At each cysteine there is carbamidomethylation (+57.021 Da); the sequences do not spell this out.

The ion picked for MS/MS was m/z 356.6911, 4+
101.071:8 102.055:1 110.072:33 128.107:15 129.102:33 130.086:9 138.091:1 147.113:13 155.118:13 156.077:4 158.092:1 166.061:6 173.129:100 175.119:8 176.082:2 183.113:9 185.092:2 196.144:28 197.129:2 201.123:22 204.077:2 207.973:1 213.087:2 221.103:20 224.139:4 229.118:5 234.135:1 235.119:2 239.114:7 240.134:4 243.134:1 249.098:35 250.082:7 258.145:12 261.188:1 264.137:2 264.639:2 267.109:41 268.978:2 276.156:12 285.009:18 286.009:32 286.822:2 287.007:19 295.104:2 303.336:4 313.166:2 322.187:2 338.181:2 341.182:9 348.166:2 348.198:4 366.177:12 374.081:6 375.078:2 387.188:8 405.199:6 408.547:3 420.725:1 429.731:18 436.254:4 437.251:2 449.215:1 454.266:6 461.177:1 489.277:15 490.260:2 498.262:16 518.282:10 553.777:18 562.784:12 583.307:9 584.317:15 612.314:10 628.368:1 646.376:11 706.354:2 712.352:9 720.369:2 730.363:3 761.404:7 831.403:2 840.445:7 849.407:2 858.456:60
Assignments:
  147.113 y1 +K
  276.156 y2 +E
  405.199 y3 +E
  518.282 y4 +L
  646.376 y5 +K
  761.404 y6 +D
  858.456 y7 +P
  429.731 y7(2+)
  286.822 y7(3+)
  498.262 y8(2+) +H
  562.784 y9(2+) +E
  612.314 y10(2+) +V
  408.547 y10(3+)
  201.123 b2 +VT
  129.102 y1-18
  130.086 y1-17
  258.145 y2-18
  387.188 y3-18
  628.368 y5-18
  840.445 y7-18
  420.725 y7-18(2+)
  553.777 y9-18(2+)
  183.113 b2-18
  173.129 a2
  185.092 PD-28 internal
  213.087 PD internal
  229.118 VE internal
  235.119 HP internal
  239.114 EH-28 internal
  243.134 LE internal
  249.098 EH-18 internal
  267.109 EH internal
  341.182 PDK internal
  348.166 VEH-18 internal
  366.177 VEH internal
  454.266 PDKL internal
  583.307 PDKLE internal
  712.352 PDKLEE internal
  102.055 immonium E
  110.072 immonium H
Assignment: VTVEHPDKLEEK
Est. probability: 0.99
Elemental formula: C62H102N16O22; Error: -0.1 ppm; Bond coverage: 10 of 11; From protein: Maltose/maltodextrin-binding periplasmic protein (malE, P0AEX9); Species: Escherichia coli; Observed mass: 1422.735 Da; Residues whose order the peaks leave open: V1-T2

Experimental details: Proteins were digested with trypsin. Recorded on Q Exactive HF.